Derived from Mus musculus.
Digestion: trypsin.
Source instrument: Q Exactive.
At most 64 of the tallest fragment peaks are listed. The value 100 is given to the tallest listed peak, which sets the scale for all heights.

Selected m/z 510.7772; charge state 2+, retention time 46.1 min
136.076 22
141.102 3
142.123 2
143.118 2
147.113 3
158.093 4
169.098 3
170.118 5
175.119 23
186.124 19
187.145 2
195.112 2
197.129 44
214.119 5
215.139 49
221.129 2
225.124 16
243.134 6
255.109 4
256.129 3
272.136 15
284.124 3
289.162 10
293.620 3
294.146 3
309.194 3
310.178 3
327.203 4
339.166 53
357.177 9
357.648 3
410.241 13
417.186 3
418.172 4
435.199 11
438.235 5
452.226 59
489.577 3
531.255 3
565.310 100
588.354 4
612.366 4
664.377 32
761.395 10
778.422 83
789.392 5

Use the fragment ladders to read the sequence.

The precursor at m/z 510.7772 with charge 2+ has a neutral mass of 1019.540 Da.

y series from the C-terminal end, starting value H2O + H+ (19.018):
y1 175.119: +156.101 = R
y2 289.162: +114.043 = N
y3 452.226: +163.064 = Y
y4 565.310: +113.084 = L/I
y5 664.377: +99.067 = V
y6 778.422: +114.045 = N
The last y ion falls 242.13 short of MH+, which corresponds to tentatively E + L/I, or K + N, order unknown

b series read N-terminus first; origin at a proton (1.007):
b2 243.134: +242.127 = tentatively E + L/I, or K + N, order unknown
b3 357.177: +114.043 = N

These steps get as far as [242.127]NVLYNR, leaving the gaps open. L is written for L/I.

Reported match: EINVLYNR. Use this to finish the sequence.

- EI: calculated 242.127, observed 242.127
The whole peptide comes to 1019.540 Da, against 1019.540 measured.

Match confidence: 99%
What each peak is: y4 565.310; y6 778.422; y3 452.226; b3-H2O 339.166; a2 215.139; y5 664.377; y1 175.119; immonium Y 136.076; internal NV-CO 186.124; b2-H2O 225.124; y2-NH3 272.136; y3-NH3 435.199; y2 289.162; y6-NH3 761.395; b3 357.177; b2 243.134; internal NV 214.119; b4-H2O 438.235; internal INV 327.203; y1-NH3 158.093